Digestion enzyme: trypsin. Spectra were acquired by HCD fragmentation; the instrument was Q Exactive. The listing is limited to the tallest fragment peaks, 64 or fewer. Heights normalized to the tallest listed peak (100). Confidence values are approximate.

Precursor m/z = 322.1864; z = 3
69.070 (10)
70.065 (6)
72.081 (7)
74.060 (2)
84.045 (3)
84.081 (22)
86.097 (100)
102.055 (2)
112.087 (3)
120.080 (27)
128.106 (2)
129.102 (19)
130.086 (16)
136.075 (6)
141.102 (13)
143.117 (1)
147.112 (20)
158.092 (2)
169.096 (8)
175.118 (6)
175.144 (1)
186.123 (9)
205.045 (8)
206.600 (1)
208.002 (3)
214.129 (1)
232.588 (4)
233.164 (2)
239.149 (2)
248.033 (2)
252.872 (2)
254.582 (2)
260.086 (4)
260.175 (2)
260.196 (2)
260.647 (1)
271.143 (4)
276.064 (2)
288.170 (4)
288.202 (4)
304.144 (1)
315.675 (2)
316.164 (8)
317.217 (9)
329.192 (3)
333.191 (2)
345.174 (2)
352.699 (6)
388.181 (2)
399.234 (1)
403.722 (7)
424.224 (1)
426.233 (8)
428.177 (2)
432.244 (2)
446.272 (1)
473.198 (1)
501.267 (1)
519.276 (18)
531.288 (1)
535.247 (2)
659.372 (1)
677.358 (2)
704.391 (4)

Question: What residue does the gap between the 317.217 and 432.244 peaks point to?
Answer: The peaks are 115.027 apart, matching aspartate (D) with residue mass 115.027.

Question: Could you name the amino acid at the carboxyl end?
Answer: The residue is lysine (K).

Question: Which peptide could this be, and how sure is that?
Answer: IFK[Carbamidomethyl]SDGLK
Estimated confidence: probable, 90%

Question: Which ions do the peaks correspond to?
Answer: y1 +K (147.112) | y1^2 (74.060) | y2 +L (260.196) | y3 +G (317.217) | y4 +D (432.244) | y5 +S (519.276) | y6 +K[Carbamidomethyl] (704.391) | y6^2 (352.699) | y7^2 +F (426.233) | b3 +IFK[Carbamidomethyl] (446.272) | y1-H2O (129.102) | y1-NH3 (130.086) | y5-H2O (501.267) | a2 (233.164) | int. SDG (260.086) | int. FK[Carbamidomethyl] (333.191) | int. K[Carbamidomethyl]SD (388.181) | int. FK[Carbamidomethyl]SD (535.247) | imm(K-NH3) (84.081) | imm(L/I) (86.097) | imm(F) (120.080)

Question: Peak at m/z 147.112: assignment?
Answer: The peak at m/z 147.112 is the ion y1, which here means the last residue (K), charge 1+.

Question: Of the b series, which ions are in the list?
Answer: b3.

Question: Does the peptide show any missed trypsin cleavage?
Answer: No, none.